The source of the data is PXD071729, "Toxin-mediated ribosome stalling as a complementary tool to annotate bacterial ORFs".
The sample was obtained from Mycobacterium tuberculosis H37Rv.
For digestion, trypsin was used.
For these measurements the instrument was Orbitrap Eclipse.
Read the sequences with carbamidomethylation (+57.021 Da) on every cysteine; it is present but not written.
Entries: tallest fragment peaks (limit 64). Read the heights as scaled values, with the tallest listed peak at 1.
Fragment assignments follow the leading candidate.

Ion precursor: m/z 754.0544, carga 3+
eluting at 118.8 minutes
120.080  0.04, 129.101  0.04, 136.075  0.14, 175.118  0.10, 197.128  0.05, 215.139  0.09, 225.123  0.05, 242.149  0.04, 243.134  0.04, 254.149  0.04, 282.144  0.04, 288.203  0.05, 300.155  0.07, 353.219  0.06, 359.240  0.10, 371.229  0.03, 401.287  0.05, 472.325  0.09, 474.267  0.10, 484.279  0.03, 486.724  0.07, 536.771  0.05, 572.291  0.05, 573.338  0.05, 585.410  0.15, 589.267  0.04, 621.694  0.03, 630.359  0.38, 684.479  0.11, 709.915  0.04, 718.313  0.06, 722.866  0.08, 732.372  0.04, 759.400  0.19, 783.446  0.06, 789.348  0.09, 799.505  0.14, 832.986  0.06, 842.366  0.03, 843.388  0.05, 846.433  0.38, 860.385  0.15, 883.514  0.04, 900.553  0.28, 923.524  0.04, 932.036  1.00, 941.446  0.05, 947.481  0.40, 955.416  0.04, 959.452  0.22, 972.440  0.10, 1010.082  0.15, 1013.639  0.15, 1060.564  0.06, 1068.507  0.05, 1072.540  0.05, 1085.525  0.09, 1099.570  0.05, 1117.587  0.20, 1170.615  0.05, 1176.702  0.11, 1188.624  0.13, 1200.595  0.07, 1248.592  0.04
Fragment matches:
175.118  y1+
288.203  y2+
359.240  y3+
474.267  y4+
573.338  y5+
630.359  y6+
759.400  y7+
846.433  y8+
947.481  y9+
1060.564  y10+
1117.587  y11+
1188.624  y12+
589.267  b6+
718.313  b7+
789.348  b8+
860.385  b9+
959.452  b10+
1072.540  b11+
1200.595  b13+
1099.570  y11-H2O+
1170.615  y12-H2O+
842.366  b9-H2O+
941.446  b10-H2O+
197.128  LT-H2O internal
215.139  LT internal
225.123  LE-H2O internal
242.149  AAV internal
243.134  LE internal
300.155  DAL internal
Assignment: ASGEMLEAAVIAGLTSEGVDALR - 0.99
Molecular formula: C95H162N26O35S; Monoisotopic mass: 2259.1417 Da; Mass error: -0.1 ppm; Explained intensity: 48%; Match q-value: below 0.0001; Protein: Phosphoglucosamine mutase (glmM, P9WN41); Position in protein: 53-75; Residues whose order the peaks leave open: A1-L6
Probably co-isolated: LSSNNAQQELYLTDVIAILR, 3+, precursor 754.41. Ions: y3+ 401.287, y4+ 472.325, y5+ 585.410, y6+ 684.479, y7+ 799.505, y8+ 900.553, b9+ 972.440, y9+ 1013.639, b10+ 1085.525, y10+ 1176.702, b11+ 1248.592